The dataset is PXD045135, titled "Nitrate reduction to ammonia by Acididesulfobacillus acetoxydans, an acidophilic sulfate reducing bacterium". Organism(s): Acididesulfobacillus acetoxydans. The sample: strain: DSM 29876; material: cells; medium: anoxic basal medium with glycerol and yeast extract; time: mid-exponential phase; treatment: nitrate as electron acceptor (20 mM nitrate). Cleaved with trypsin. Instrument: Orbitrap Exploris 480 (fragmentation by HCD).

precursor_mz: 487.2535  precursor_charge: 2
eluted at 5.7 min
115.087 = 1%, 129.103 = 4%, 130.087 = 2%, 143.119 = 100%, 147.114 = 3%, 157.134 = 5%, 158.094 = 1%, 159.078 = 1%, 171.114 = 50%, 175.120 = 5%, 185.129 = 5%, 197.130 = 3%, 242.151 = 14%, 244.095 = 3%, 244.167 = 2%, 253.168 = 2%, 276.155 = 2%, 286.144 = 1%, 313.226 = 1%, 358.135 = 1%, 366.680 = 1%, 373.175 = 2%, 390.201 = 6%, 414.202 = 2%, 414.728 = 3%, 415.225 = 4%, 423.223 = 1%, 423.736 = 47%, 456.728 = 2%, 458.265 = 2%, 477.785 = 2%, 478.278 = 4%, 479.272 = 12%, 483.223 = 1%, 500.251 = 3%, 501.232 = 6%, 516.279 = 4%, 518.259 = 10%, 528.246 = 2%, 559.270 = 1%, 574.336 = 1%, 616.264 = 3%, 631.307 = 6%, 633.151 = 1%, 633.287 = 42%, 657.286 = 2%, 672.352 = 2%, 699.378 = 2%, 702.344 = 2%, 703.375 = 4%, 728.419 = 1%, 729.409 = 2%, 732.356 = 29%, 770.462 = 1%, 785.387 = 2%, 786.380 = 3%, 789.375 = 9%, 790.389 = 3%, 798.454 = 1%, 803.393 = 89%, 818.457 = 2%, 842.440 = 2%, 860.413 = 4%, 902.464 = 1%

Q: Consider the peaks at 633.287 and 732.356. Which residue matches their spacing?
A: Delta = 99.069; match: valine (V) (residue mass 99.068).

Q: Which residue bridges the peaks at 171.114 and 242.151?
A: Taking the difference yields 71.037, in agreement with alanine (A), residue mass 71.037.

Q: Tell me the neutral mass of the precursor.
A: Take the m/z, subtract 1.00728, multiply what remains by 2, and you get 972.492 Da.

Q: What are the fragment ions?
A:
147.114	y1
276.155	y2
390.201	y3
518.259	y4
633.287	y5
732.356	y6
366.680	y6 2+
803.393	y7
902.464	y8
171.114	b2
242.151	b3
129.103	y1-H2O
130.087	y1-NH3
373.175	y3-NH3
500.251	y4-H2O
501.232	y4-NH3
616.264	y5-NH3
785.387	y7-H2O
143.119	a2
244.095	int(DQ)
286.144	int(AVD)
358.135	int(DQN)
414.202	int(AVDQ)

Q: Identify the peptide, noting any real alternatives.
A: AVAVDQNEK, almost certain, 99%

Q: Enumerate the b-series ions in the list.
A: b2 and b3.

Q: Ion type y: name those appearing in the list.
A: y1, y2, y3, y4, y5, y6, y7 and y8.